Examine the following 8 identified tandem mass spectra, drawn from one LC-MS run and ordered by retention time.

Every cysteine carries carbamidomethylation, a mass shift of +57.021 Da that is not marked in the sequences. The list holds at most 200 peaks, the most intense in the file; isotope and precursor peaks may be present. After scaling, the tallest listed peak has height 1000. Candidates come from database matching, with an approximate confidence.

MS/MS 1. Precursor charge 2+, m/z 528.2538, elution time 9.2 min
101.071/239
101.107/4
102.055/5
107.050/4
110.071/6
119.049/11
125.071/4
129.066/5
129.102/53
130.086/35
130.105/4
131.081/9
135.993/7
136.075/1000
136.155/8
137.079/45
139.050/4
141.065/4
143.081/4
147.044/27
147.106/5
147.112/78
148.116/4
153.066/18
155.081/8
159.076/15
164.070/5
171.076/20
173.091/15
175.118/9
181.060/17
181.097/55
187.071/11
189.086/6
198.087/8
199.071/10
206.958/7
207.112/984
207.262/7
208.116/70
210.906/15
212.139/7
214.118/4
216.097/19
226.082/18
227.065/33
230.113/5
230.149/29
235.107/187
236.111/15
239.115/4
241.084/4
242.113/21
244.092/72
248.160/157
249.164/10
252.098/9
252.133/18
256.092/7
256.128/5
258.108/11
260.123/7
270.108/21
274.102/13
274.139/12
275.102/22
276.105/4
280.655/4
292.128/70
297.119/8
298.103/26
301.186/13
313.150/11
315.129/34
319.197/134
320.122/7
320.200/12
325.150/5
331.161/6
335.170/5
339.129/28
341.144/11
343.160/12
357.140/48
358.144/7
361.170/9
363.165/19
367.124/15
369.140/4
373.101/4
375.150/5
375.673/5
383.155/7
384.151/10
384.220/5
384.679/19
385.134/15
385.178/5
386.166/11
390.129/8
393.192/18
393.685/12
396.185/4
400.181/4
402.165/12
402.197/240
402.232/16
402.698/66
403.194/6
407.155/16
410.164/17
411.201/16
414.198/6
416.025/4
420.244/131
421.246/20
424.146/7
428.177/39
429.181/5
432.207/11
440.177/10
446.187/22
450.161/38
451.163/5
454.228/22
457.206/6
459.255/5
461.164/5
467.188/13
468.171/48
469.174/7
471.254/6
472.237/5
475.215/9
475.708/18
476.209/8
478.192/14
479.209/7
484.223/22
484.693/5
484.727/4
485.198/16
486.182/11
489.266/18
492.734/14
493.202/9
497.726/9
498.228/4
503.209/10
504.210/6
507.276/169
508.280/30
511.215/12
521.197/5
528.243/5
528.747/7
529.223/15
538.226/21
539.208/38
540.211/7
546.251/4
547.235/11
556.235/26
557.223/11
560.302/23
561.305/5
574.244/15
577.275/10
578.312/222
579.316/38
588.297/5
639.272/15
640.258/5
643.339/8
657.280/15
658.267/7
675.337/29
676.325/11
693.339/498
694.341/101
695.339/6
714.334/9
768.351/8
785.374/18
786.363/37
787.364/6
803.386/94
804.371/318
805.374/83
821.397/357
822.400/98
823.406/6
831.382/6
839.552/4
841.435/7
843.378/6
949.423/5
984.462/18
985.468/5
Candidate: AYQDASTATK
Match confidence: confident
Fragment matches:
mz,ion
101.071,immonium Q
101.107,immonium K
129.102,y1-H2O
130.086,y1-NH3
130.105,y1-H2O iso1
131.081,int(AS-CO)
136.075,immonium Y
137.079,immonium Y iso1
141.065,int(AS-H2O)
147.112,y1
148.116,y1 iso1
155.081,int(TA-H2O)
159.076,int(AS)
171.076,int(ST-H2O)
173.091,int(TA)
187.071,int(DA)
189.086,int(ST)
207.112,a2
208.116,a2 iso1
216.097,int(QD-CO)
230.149,y2-H2O
235.107,b2
236.111,b2 iso1
242.113,int(AST-H2O)
244.092,int(QD)
248.160,y2
249.164,y2 iso1
256.092,int(DAS-H2O)
256.128,int(TAT-H2O)
260.123,int(AST)
274.102,int(DAS)
274.139,int(TAT)
280.655,y6-H2O++
292.128,int(YQ)
301.186,y3-H2O
315.129,int(QDA)
319.197,y3
320.200,y3 iso1
331.161,int(ASTA)
335.170,a3
361.170,int(STAT)
363.165,b3
375.150,int(DAST)
402.197,y8-H2O++
402.232,y4-H2O
402.698,y8-H2O++ iso1
407.155,int(YQD)
411.201,y8++
420.244,y4
421.246,y4 iso1
461.164,b4-NH3
478.192,b4
484.223,y9-NH3++
484.727,y9-NH3++ iso1
489.266,y5-H2O
492.734,y9++
507.276,y5
508.280,y5 iso1
560.302,y6-H2O
561.305,y6-H2O iso1
578.312,y6
579.316,y6 iso1
693.339,y7
694.341,y7 iso1
695.339,y7 iso2
803.386,y8-H2O
804.371,y8-NH3
805.374,y8-NH3 iso1
821.397,y8
822.400,y8 iso1
823.406,y8 iso2
984.462,y9
985.468,y9 iso1

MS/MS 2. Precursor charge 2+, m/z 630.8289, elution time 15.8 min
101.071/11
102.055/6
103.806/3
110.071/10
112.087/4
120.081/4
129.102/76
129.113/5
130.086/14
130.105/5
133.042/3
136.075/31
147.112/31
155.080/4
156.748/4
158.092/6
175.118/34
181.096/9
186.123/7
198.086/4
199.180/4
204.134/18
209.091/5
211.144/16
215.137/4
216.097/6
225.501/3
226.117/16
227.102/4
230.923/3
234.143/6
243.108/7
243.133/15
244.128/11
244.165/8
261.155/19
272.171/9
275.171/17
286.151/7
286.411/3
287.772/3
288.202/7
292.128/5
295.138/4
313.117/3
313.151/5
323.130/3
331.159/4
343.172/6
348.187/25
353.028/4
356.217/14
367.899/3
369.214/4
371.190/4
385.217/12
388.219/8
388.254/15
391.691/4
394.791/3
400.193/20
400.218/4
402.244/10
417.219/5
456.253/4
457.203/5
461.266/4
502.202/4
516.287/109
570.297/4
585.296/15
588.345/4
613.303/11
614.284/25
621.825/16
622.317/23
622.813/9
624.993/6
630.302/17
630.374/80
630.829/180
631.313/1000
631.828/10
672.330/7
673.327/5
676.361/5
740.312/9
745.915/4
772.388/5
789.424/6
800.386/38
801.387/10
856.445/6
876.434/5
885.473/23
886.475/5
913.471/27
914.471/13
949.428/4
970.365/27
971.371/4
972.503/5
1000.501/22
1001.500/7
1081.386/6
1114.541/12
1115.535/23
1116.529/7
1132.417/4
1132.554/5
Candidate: RIDAESQLSNK
Match confidence: confident
Fragment matches:
mz,ion
101.071,immonium Q
102.055,immonium E
112.087,immonium R-NH3
129.102,y1-H2O
129.113,a1
130.086,y1-NH3
130.105,y1-H2O iso1
147.112,y1
244.128,y2-NH3
261.155,y2
331.159,y3-NH3
348.187,y3
385.217,b3
391.691,b7-H2O++
456.253,b4
461.266,y4
585.296,b5
621.825,precursor-H2O++
622.317,precursor-NH3++
622.813,precursor-NH3++ iso1
630.829,precursor++
672.330,b6
673.327,b6 iso1
676.361,y6
772.388,a7
800.386,b7
801.387,b7 iso1
876.434,y8
885.473,a8
886.475,a8 iso1
913.471,b8
914.471,b8 iso1
972.503,a9
1000.501,b9
1001.500,b9 iso1
1114.541,b10

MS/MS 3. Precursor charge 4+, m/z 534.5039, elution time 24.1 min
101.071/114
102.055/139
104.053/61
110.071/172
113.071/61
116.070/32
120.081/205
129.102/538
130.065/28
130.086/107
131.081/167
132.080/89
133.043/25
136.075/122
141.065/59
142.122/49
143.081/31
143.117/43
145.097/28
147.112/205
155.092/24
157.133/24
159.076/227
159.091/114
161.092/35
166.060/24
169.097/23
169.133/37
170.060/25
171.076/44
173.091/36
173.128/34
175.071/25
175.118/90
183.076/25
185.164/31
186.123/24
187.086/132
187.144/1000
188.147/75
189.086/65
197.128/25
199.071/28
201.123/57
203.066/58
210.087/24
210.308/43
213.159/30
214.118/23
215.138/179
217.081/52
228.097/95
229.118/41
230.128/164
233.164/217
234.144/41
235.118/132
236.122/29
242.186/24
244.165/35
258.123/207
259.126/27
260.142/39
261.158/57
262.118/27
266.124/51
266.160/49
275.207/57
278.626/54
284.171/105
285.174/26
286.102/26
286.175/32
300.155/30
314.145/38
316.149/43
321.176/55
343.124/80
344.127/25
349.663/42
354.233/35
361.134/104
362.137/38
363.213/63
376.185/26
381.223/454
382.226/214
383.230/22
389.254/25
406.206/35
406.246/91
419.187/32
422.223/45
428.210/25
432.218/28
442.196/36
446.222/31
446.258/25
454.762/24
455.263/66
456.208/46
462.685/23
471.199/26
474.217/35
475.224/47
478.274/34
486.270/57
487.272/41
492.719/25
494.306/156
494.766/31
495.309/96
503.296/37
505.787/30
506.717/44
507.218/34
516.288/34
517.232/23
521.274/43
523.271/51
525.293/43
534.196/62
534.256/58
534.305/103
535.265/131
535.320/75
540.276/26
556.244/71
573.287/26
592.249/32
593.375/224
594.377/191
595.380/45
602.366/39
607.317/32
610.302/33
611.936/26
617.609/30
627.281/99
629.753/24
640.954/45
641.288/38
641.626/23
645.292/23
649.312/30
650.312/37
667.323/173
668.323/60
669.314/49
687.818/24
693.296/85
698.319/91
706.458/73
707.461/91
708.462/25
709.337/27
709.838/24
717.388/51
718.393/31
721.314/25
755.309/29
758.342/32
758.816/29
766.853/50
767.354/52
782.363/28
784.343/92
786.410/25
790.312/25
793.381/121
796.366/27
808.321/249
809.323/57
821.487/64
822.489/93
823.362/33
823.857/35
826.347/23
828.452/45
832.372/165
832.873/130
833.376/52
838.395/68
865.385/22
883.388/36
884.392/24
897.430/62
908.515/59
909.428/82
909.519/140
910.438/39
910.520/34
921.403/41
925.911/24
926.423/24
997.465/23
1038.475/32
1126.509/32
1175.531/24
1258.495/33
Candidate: TIAWMDKNHEASTEDMKK
Match confidence: confident
Fragment matches:
mz,ion
102.055,immonium E
104.053,immonium M
110.071,immonium H
129.102,y1-H2O
130.086,y1-NH3
147.112,y1
159.091,immonium W
187.144,a2
188.147,a2 iso1
197.128,b2-H2O
215.138,b2
275.207,y2
286.175,b3
376.185,y6++
406.246,y3
521.274,y4
640.954,y16+++
641.288,y16+++ iso1
641.626,y16+++ iso2
645.292,y11++
650.312,y5
709.337,y12++
709.838,y12++ iso1
758.342,y13-NH3++
766.853,y13++
767.354,y13++ iso1
823.362,y14-H2O++
823.857,y14-H2O++ iso1
832.372,y14++
832.873,y14++ iso1
833.376,y14++ iso2
838.395,y7
909.428,y8
910.438,y8 iso1
1038.475,y9
1175.531,y10

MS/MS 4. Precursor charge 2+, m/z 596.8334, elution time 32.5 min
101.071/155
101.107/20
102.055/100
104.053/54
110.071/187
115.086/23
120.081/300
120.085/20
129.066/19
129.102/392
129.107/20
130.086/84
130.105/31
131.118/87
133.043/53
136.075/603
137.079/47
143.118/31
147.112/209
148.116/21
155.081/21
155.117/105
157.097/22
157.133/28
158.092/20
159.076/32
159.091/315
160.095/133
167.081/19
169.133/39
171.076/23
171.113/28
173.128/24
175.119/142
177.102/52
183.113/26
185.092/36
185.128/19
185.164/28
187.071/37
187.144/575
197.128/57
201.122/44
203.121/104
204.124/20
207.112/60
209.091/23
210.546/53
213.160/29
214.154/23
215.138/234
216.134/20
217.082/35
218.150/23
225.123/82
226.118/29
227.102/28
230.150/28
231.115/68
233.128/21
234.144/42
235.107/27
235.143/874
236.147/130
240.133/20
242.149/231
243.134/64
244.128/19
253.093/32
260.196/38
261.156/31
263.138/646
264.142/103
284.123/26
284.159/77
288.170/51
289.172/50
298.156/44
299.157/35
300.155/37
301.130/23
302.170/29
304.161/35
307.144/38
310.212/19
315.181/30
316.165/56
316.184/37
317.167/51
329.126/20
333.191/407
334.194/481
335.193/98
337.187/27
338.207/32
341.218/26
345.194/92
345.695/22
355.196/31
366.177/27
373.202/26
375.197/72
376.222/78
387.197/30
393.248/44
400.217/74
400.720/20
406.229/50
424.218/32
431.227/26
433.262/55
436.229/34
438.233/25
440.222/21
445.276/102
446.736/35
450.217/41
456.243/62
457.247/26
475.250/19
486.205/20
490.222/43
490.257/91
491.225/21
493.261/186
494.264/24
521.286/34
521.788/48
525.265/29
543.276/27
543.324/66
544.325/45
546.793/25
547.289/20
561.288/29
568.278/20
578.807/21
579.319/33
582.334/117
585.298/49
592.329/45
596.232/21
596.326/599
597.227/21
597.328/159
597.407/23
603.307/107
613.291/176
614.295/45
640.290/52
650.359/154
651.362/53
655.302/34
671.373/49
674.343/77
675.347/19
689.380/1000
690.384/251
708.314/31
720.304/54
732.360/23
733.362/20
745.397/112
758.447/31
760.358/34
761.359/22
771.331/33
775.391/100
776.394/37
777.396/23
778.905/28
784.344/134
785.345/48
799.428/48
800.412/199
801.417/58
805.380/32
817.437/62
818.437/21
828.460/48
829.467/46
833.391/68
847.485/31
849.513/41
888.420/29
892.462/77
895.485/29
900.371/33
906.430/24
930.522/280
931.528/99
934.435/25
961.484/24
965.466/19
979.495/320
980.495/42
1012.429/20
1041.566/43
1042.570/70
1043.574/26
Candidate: YVLQPVSATSK
Match confidence: confident
Fragment matches:
mz,ion
101.071,immonium Q
101.107,immonium K
129.102,y1-H2O
130.086,y1-NH3
130.105,y1-H2O iso1
136.075,immonium Y
137.079,immonium Y iso1
147.112,y1
148.116,y1 iso1
216.134,y2-H2O
234.144,y2
235.143,a2
236.147,a2 iso1
263.138,b2
264.142,b2 iso1
284.159,int(PVS)
335.193,y3
341.218,int(VLQ)
345.194,y7++
345.695,y7++ iso1
355.196,int(PVSA)
376.222,b3
400.217,y8-H2O++
400.720,y8-H2O++ iso1
406.229,y4
456.243,int(PVSAT)
457.247,int(PVSAT) iso1
475.250,y5-H2O
493.261,y5
494.264,y5 iso1
543.276,int(PVSATS)
592.329,y6
671.373,y7-H2O
689.380,y7
690.384,y7 iso1
799.428,y8-H2O
800.412,y8-NH3
801.417,y8-NH3 iso1
817.437,y8
818.437,y8 iso1
930.522,y9
931.528,y9 iso1

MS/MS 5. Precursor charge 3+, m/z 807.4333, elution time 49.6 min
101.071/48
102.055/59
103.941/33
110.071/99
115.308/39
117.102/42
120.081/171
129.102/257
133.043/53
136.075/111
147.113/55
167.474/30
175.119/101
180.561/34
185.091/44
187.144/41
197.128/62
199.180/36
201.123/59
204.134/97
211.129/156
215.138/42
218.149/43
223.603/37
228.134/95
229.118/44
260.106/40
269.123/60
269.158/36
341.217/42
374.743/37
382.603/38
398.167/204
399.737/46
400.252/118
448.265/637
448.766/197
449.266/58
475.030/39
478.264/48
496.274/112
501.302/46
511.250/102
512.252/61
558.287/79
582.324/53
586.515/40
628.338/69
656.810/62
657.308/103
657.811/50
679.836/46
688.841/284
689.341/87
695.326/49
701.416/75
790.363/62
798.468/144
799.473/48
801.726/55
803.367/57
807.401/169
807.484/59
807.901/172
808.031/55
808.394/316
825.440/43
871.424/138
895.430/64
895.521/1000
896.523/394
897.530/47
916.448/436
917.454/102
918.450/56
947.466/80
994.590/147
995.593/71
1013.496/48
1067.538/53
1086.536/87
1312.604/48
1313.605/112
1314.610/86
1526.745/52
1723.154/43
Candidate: LKESANCIPGNEIVPPVTTPVGK
Match confidence: confident
Fragment matches:
mz,ion
102.055,immonium E
129.102,y1-H2O
133.043,immonium C(cam)
147.113,y1
197.128,int(VP)
201.123,int(VT)
204.134,y2
269.123,int(PGN)
398.167,int(PGNE)
399.737,y8++
400.252,y4
448.265,y9++
448.766,y9++ iso1
449.266,y9++ iso2
496.274,int(PPVTT)
501.302,y5
511.250,int(PGNEI)
512.252,int(PGNEI) iso1
657.308,b12++
657.811,b12++ iso1
701.416,y7
798.468,y8
799.473,y8 iso1
803.367,b7
895.521,y9
896.523,y9 iso1
897.530,y9 iso2
916.448,b8
917.454,b8 iso1
918.450,b8 iso2
994.590,y10
995.593,y10 iso1
1013.496,b9
1313.605,b12
1314.610,b12 iso1

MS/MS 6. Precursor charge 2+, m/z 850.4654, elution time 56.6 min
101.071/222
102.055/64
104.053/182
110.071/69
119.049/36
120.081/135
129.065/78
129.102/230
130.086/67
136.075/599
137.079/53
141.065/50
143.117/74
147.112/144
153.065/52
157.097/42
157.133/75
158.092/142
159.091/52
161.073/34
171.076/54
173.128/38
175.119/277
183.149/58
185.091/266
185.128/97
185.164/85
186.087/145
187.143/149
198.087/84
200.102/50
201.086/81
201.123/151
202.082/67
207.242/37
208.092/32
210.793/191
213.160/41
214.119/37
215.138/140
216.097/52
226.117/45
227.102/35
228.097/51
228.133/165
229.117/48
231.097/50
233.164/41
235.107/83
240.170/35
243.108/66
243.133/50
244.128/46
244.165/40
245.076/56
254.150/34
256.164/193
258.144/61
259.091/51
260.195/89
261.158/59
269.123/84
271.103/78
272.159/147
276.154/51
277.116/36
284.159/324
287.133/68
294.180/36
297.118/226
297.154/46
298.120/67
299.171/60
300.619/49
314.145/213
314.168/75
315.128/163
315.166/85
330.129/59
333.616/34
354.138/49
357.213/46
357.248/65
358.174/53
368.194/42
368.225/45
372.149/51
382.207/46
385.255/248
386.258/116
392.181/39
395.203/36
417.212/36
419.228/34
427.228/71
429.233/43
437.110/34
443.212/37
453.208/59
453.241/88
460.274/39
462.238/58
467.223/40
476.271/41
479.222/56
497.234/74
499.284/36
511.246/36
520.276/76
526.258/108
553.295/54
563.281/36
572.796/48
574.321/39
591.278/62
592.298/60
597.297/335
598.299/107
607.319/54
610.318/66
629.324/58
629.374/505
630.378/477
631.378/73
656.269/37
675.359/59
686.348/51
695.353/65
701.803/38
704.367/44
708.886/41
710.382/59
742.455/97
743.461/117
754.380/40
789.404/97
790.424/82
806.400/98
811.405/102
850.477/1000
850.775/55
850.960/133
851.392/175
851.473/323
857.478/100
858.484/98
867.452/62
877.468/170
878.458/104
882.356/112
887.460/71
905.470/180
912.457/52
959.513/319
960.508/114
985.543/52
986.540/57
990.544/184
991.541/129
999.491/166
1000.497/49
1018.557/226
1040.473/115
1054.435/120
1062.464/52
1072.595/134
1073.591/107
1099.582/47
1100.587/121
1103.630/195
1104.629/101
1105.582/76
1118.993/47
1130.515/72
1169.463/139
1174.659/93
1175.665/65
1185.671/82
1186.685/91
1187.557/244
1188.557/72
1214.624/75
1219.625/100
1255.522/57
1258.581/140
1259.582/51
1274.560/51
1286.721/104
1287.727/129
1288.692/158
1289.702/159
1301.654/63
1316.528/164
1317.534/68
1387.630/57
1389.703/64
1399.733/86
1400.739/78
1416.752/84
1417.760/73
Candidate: (+42.01)-AAVQNAIISGKESLEK
Match confidence: confident
Fragment matches:
mz,ion
101.071,immonium Q
102.055,immonium E
129.102,y1-H2O
130.086,y1-NH3
147.112,y1
157.097,a2
185.091,b2
256.164,a3
258.144,y2-H2O
276.154,y2
284.159,b3
476.271,y4
526.258,b5
597.297,b6
598.299,b6 iso1
704.367,b14-NH3++
708.886,y13++
710.382,b7
790.424,y7
877.468,y8
990.544,y9
991.541,y9 iso1
1103.630,y10
1104.629,y10 iso1
1174.659,y11
1175.665,y11 iso1
1288.692,y12
1289.702,y12 iso1
1399.733,y13-NH3
1400.739,y13-NH3 iso1
1416.752,y13
1417.760,y13 iso1

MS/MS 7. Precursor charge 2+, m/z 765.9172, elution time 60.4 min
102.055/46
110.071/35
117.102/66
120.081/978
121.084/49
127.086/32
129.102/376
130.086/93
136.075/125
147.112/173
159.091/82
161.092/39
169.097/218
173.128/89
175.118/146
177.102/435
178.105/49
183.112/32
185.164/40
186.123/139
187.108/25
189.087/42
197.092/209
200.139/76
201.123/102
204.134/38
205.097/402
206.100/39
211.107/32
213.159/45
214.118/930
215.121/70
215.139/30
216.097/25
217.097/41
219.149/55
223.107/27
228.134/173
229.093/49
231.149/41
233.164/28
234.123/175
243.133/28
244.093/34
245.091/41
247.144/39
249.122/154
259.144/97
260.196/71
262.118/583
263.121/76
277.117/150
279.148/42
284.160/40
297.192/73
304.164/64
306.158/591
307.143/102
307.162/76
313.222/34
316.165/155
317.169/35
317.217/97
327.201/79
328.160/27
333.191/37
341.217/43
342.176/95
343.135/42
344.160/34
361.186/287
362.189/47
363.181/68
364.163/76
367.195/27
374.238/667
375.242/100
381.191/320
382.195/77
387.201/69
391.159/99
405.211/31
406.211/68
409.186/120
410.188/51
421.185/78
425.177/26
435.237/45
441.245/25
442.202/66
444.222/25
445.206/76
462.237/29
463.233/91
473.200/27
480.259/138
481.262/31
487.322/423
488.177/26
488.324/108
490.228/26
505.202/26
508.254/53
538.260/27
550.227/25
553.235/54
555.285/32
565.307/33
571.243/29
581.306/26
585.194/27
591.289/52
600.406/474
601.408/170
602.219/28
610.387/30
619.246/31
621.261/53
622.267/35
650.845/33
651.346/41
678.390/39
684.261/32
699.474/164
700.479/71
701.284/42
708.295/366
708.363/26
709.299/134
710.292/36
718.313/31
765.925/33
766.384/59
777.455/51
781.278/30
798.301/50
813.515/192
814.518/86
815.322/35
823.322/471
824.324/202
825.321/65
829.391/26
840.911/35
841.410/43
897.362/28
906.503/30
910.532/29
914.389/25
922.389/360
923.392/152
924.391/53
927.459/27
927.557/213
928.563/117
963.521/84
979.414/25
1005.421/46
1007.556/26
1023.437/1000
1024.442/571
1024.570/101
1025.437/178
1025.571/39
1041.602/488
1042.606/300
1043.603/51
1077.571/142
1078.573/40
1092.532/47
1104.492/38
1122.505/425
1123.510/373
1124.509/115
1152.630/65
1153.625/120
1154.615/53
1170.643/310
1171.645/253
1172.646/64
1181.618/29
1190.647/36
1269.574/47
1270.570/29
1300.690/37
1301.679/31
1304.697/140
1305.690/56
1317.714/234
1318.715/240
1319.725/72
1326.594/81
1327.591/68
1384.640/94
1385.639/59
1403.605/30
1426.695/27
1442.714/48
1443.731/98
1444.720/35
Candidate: VNFENNNVLLGGLK
Match confidence: confident
Fragment matches:
mz,ion
102.055,immonium E
120.081,immonium F
121.084,immonium F iso1
129.102,y1-H2O
130.086,y1-NH3
147.112,y1
186.123,a2
197.092,b2-NH3
214.118,b2
215.121,b2 iso1
228.134,int(LGG)
260.196,y2
317.217,y3
327.201,int(NVL)
328.160,int(NNV)
333.191,a3
341.217,int(LLGG)
343.135,int(NNN)
344.160,b3-NH3
361.186,b3
362.189,b3 iso1
374.238,y4
375.242,y4 iso1
391.159,int(NFE)
441.245,int(NNVL)
442.202,int(NNNV)
462.237,a4
473.200,b4-NH3
487.322,y5
488.324,y5 iso1
490.228,b4
505.202,int(NFEN)
600.406,y6
601.408,y6 iso1
650.845,y12-NH3++
651.346,y12-NH3++ iso1
699.474,y7
700.479,y7 iso1
701.284,b6-NH3
718.313,b6
813.515,y8
814.518,y8 iso1
815.322,b7-NH3
910.532,y9-NH3
914.389,b8-NH3
927.557,y9
928.563,y9 iso1
1024.570,y10-NH3
1025.571,y10-NH3 iso1
1041.602,y10
1042.606,y10 iso1
1043.603,y10 iso2
1152.630,y11-H2O
1153.625,y11-NH3
1170.643,y11
1171.645,y11 iso1
1172.646,y11 iso2
1300.690,y12-NH3
1317.714,y12
1318.715,y12 iso1
1319.725,y12 iso2
Likely interfering peptide: GFGFVTVDSAEDMR/2 at m/z 765.85, with y1 175.118, b2 205.097, b3 262.118, y2 306.158, b4 409.186, y3 421.185, b5 508.254, y4 550.227, y5 621.261, y6 708.295, y7 823.322, y8 922.389, y9 1023.437, y10 1122.505, y11 1269.574, y12 1326.594

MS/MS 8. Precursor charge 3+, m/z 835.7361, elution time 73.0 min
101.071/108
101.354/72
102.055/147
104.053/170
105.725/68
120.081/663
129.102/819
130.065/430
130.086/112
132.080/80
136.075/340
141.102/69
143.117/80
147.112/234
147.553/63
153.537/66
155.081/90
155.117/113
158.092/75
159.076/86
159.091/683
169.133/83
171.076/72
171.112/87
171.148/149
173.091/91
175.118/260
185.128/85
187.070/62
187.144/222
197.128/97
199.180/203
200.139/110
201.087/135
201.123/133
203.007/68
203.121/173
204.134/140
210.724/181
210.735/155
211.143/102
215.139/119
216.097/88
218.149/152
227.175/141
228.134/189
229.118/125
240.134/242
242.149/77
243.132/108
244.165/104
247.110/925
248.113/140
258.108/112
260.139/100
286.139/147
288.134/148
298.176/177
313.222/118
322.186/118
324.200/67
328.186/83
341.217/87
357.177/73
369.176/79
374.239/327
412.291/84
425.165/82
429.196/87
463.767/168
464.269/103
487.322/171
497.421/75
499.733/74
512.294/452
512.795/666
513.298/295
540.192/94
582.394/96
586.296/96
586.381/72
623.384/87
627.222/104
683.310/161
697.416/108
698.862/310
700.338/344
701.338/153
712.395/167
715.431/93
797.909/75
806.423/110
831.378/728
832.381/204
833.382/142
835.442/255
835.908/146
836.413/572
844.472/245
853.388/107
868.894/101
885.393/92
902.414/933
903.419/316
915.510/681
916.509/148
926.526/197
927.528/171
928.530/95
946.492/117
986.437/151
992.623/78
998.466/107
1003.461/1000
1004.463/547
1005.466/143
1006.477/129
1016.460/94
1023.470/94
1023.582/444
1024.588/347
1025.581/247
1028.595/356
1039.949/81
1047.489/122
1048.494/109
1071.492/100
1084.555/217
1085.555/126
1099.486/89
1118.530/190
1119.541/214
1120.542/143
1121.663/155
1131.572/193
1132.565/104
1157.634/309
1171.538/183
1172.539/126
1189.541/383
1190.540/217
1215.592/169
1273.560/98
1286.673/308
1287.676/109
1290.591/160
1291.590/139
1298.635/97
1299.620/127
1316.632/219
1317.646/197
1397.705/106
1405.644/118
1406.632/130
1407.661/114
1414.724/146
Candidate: KIAVGIDNESGMTWTAMNTYFR
Match confidence: confident
Fragment matches:
mz,ion
102.055,immonium E
104.053,immonium M
120.081,immonium F
136.075,immonium Y
158.092,y1-NH3
159.091,immonium W
175.118,y1
228.134,int(AVG)
286.139,int(GID)
313.222,b3
322.186,y2
341.217,int(IAVG)
412.291,b4
582.394,b6
586.296,y4
683.310,y5-NH3
697.416,b7
700.338,y5
701.338,y5 iso1
831.378,y6
832.381,y6 iso1
833.382,y6 iso2
885.393,y7-NH3
902.414,y7
903.419,y7 iso1
986.437,y8-NH3
1003.461,y8
1004.463,y8 iso1
1005.466,y8 iso2
1006.477,y8 iso3
1084.555,b11
1085.555,b11 iso1
1171.538,y9-H2O
1172.539,y9-H2O iso1
1189.541,y9
1190.540,y9 iso1
1215.592,b12
1273.560,y10-NH3
1290.591,y10
1291.590,y10 iso1
1298.635,b13-H2O
1299.620,b13-NH3
1316.632,b13
1317.646,b13 iso1

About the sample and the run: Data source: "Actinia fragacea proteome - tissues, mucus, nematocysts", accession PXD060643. Sample origin: Actinia fragacea. Recorded for this sample: material: nematocysts; extract: SDT buffer protein extract, trypsin digest. Proteolysis was carried out with trypsin. MS instrument: Q Exactive HF.